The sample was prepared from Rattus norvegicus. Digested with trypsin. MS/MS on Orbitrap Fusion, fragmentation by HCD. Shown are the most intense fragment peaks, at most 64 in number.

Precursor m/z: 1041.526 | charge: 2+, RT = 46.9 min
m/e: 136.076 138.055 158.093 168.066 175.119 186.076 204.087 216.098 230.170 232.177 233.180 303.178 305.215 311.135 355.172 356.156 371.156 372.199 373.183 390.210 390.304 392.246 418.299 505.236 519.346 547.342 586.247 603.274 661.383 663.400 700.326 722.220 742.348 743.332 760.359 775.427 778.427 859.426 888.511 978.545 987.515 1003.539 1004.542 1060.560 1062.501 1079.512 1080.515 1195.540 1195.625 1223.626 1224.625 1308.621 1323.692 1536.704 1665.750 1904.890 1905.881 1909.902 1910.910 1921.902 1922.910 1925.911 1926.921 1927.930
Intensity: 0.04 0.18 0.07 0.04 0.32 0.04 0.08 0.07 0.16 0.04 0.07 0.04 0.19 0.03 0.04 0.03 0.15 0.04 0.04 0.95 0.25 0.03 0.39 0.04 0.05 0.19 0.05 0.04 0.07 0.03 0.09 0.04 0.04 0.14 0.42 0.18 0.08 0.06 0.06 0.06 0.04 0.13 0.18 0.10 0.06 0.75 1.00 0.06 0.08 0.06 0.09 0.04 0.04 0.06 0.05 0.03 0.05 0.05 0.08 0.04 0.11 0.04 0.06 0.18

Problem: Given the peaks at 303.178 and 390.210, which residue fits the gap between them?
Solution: A residue mass of 87.032, that of serine (S), matches the observed gap of 87.032.

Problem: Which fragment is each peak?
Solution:
| m/z | ion |
|---|---|
| 136.08 | Imm-Y |
| 158.09 | y1-NH3 |
| 175.12 | y1 |
| 216.10 | int. SQ |
| 303.18 | y2 |
| 305.22 | intact tag |
| 371.16 | int. PTGD |
| 372.20 | y3-H2O |
| 373.18 | y3-NH3 |
| 390.21 | y3 |
| 390.30 | a1 |
| 418.30 | b1 |
| 505.24 | y4 |
| 519.35 | a2 |
| 547.34 | b2 |
| 586.25 | int. PTGDSQ |
| 661.38 | b3 |
| 742.35 | y7-H2O |
| 743.33 | y7-NH3 |
| 760.36 | y7 |
| 775.43 | b4 |
| 859.43 | y8 |
| 888.51 | b5 |
| 1003.54 | b6 |
| 1060.56 | b7 |
| 1079.51 | y10 |
| 1080.52 | y10 M+1 |
| 1195.63 | a8 |
| 1223.63 | b8 |

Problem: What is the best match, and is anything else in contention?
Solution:
  (+304.21)-LENNLDGYVPTGDSQR | 99%

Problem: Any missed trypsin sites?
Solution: Missed sites: 0.

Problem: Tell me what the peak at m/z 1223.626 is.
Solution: The peak at m/z 1223.626 belongs to b8, i.e. the first 8 residues (LENNLDGY), charge 1+.

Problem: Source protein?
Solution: Activity-regulated cytoskeleton-associated protein (Arc, Q63053), residues 71 to 86.